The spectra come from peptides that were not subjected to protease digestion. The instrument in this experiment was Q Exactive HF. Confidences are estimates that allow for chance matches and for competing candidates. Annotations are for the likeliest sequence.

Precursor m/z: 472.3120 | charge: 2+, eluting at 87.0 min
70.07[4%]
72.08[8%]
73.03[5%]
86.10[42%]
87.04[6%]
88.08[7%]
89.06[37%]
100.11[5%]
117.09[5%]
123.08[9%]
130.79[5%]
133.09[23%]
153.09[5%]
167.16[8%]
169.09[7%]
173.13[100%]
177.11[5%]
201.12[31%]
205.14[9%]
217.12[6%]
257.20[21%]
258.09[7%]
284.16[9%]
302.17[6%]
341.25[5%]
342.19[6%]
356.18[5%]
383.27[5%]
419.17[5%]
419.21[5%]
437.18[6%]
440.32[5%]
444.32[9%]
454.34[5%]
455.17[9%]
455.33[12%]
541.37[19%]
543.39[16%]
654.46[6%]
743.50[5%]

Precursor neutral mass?
With 1.00728 as the proton mass, (m/z − 1.00728) × 2 = 942.609 Da.

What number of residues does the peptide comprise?
The peptide has 9 residues.

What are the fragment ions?
y4 at 444.32, y5 at 543.39, y7 at 743.50, b2 at 201.12, b3 at 302.17, b3-H2O at 284.16, a2 at 173.13, int VKL at 341.25, int VVKL at 440.32, int VKLL at 454.34, Imm-V at 72.08, Imm-L/I at 86.10

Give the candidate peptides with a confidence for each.
1) SLTVVKLLA: almost certain, 99%

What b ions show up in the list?
b2 and b3.

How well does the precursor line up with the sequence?
Compared with the calculated m/z (472.3130), the error amounts to -2.0 ppm.